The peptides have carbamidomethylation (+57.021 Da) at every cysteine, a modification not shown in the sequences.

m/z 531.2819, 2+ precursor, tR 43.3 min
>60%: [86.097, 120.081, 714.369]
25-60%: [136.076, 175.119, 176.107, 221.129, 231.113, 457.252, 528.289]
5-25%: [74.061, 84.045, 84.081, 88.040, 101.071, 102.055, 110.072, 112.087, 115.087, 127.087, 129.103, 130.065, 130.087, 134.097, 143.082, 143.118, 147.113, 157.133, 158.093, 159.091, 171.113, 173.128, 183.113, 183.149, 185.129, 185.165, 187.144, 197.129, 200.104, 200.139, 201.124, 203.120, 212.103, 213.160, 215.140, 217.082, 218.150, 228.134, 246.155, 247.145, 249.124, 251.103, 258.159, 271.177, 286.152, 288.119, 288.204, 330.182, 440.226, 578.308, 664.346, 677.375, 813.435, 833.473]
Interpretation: FTVWAPNAR 99%
Modified residues: none
Matched intensity: 53%
Bonds covered: 6 of 8
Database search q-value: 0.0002
Source protein: 1,4-alpha-glucan branching enzyme GlgB (glgB, A0ABY6IL78)
Stretches of unproven order: F1-T2, P6-N7
Annotated peaks:
imm. F	120.081
y6	714.369
b2-H2O	231.113
y5	528.289
y4	457.252
y1	175.119
a2	221.129
y7	813.435
b2	249.124
imm. W	159.091
b3-H2O	330.182
y4-NH3	440.226
int. TV-CO	173.128
y2	246.155
int. TV-H2O	183.113
imm. T	74.061
int. TV	201.124
int. VW	286.152
int. VW-CO	258.159
imm. R-NH3	112.087
y1-NH3	158.093
int. PN	212.103

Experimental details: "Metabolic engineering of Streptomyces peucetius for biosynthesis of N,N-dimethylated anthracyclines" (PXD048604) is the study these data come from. Origin (species): Streptomyces peucetius subsp. caesius. Proteolysis: trypsin. Precursors were fragmented using HCD; instrument: Q Exactive HF.